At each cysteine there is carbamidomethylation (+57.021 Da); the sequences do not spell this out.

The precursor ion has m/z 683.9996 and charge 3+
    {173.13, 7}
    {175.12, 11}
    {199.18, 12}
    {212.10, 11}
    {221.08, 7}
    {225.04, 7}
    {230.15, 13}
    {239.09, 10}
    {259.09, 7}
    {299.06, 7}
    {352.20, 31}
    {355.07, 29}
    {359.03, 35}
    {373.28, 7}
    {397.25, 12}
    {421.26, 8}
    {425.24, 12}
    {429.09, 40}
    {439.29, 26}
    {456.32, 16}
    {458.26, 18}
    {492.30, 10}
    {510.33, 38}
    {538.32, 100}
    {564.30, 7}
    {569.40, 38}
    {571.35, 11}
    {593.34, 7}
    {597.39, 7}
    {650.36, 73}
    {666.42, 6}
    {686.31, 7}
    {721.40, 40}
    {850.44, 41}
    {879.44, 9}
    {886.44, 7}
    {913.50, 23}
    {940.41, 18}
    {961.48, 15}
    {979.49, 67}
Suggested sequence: EDAQK(+43.01)AGQSIEEAGTAFVR (confidence 0.75); else (+43.01)-EDAQKAGQSIEEAGTAFVR (confidence 0.05)
Too few site-determining ions to place the modification firmly.
Labelled peaks (top candidate): y1 175.12, y7-H2O^2+ 352.20, y3 421.26, y4 492.30, y5 593.34, y6 650.36, b6 686.31, y7 721.40, y8 850.44, b9-H2O 940.41, y9-H2O 961.48, y9 979.49

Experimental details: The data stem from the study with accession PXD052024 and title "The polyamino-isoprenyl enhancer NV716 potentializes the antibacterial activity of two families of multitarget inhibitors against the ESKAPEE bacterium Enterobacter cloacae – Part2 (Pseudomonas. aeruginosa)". The sample was taken from Pseudomonas aeruginosa BWHPSA046. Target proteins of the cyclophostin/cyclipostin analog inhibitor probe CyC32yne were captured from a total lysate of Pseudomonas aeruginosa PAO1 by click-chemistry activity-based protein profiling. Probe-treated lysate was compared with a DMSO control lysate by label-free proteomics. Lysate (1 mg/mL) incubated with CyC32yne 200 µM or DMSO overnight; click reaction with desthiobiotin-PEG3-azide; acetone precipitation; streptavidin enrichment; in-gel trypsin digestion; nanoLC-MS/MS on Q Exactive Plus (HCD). The sample: strain: PAO1; material: total cell lysate; extract: streptavidin enrichment of desthiobiotin-clicked proteins. Proteins were digested with trypsin. These spectra were measured on Q Exactive Plus. The software merged each recognised isotope cluster into one peak at charge 1.